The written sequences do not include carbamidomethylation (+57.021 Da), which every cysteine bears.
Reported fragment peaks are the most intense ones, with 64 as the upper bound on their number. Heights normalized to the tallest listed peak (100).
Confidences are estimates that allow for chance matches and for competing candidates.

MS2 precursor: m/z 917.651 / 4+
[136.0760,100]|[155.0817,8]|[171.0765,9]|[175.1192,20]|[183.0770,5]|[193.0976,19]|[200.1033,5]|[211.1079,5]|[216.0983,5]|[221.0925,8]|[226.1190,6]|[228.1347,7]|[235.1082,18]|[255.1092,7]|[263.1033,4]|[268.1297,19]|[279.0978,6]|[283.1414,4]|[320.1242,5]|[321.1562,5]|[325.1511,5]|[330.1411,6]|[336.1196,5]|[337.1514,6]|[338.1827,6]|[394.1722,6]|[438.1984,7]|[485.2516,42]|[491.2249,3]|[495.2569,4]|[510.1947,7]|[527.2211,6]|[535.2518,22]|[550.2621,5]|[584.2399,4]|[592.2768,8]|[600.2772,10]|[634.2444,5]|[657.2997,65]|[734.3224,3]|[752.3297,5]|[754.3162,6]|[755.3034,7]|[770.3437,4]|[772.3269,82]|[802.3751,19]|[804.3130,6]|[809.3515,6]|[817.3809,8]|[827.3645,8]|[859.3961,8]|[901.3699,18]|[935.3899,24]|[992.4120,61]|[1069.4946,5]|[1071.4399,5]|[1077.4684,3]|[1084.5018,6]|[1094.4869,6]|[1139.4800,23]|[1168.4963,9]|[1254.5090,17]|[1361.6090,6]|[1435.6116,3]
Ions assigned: 175.1192 -> y1 +R, 338.1827 -> y2 +Y, 485.2516 -> y3 +F, 600.2772 -> y4 +D, 657.2997 -> y5 +G, 772.3269 -> y6 +D, 935.3899 -> y7 +Y, 992.4120 -> y8 +G, 1139.4800 -> y9 +F, 1254.5090 -> y10 +D, 330.1411 -> b4, 770.3437 -> b9, 827.3645 -> b10 +G, 1094.4869 -> b13 +PP[+15.9949]G, 1361.6090 -> b16 +P[+15.9949]PG, 321.1562 -> y2-NH3, 754.3162 -> y6-H2O, 755.3034 -> y6-NH3, 255.1092 -> b3-H2O, 527.2211 -> b6-H2O, 584.2399 -> b7-H2O, 752.3297 -> b9-H2O, 809.3515 -> b10-H2O, 1077.4684 -> b13-NH3, 155.0817 -> int GP, 171.0765 -> int P[+15.9949]G, 193.0976 -> int GY-CO, 211.1079 -> int PP[+15.9949], 216.0983 -> int SQ, 221.0925 -> int GY, 226.1190 -> int GPA, 235.1082 -> int DF-CO, 263.1033 -> int DF, 268.1297 -> int GPP[+15.9949], 279.0978 -> int YD, 283.1414 -> int QGP, 320.1242 -> int DFG, 325.1511 -> int GPP[+15.9949]G, 336.1196 -> int GYD, 438.1984 -> int P[+15.9949]GP[+15.9949]PG, 535.2518 -> int PP[+15.9949]GP[+15.9949]PG, 136.0760 -> immonium Y
What it could be:
1) GSQGSQGPAGPP[+15.9949]GP[+15.9949]PGP[+15.9949]P[+15.9949]GPPGPSGGGYDFGYDGDFYR (less likely)
2) GSQGSQGPAGP[+15.9949]PGP[+15.9949]PGPP[+15.9949]GPP[+15.9949]GPSGGGYDFGYDGDFYR (less likely)
3) GSQGSQGPAGP[+15.9949]PGPP[+15.9949]GP[+15.9949]P[+15.9949]GPPGPSGGGYDFGYDGDFYR (less likely)
Precursor neutral mass: 3666.575 Da

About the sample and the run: The biological material was derived from Equus caballus. Conditions of this sample: material: dentin. Digestion protease: trypsin. Acquisition instrument: Q Exactive HF.